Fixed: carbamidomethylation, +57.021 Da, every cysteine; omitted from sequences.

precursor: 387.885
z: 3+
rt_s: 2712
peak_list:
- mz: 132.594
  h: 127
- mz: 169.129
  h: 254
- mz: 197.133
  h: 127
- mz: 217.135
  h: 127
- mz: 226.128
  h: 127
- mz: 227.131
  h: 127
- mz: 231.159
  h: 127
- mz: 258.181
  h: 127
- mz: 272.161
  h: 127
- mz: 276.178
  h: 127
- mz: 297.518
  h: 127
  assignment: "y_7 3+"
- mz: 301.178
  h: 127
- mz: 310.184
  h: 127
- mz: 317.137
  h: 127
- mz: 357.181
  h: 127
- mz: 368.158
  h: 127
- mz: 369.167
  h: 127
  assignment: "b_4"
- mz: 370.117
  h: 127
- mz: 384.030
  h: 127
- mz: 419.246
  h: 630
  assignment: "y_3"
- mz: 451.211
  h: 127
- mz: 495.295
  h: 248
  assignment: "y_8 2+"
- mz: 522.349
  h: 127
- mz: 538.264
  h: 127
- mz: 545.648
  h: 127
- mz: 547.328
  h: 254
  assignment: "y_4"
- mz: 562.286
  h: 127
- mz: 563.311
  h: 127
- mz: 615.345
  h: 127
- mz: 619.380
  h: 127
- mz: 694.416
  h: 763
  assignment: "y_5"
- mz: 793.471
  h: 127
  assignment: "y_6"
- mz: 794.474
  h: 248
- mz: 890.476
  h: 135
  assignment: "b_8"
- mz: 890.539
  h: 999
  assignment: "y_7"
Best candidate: DGVPVFKFPR
Certainty: 0.99
Also possible: -
Mods: none
Molecular formula: C56H84N14O13
Calculated monoisotopic mass: 1160.6342 Da
Cleavages seen: 7 of 9
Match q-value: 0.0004
Residues the ladder does not order: D1-G2, P9-R10

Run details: For digestion, trypsin was used.